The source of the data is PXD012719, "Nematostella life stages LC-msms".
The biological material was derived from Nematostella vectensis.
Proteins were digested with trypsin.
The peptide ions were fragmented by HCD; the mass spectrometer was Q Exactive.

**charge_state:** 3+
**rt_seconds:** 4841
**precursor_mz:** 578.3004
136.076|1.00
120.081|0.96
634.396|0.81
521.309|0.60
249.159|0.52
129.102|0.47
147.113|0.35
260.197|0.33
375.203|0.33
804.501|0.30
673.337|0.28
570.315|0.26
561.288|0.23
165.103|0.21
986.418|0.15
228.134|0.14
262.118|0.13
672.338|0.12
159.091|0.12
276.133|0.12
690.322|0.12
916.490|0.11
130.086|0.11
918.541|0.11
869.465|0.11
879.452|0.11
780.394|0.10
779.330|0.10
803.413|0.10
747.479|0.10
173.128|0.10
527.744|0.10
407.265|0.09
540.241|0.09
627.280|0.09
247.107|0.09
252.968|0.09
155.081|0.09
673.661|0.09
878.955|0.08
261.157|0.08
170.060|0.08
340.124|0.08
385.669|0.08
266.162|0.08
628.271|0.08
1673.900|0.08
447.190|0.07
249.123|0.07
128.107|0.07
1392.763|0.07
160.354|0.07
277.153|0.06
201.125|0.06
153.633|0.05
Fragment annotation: y1 (147.113); y2 (260.197); y3 (407.265); y4 (521.309); y4++ (261.157); y5 (634.396); y6 (747.479); y7 (804.501); y8 (918.541); b2 (201.125); b5 (540.241); b6 (627.280); b10 (986.418); y1-H2O (129.102); y1-NH3 (130.086); a2 (173.128); int IN (228.134); int NF (262.118); int SHD (340.124); int INF (375.203); imm. F (120.081)
Matches: {"VTSHDSSTNGLINFIK": "99%"}
PTMs: none | Elemental formula: C75H121N21O26 | Calculated monoisotopic mass: 1731.8792 Da | Mass error: +0.1 ppm | Intensity explained: 52% | Precursor neutral mass: 1731.879 Da | Order taken from the database: V1-T2, S3-D5, S7-T8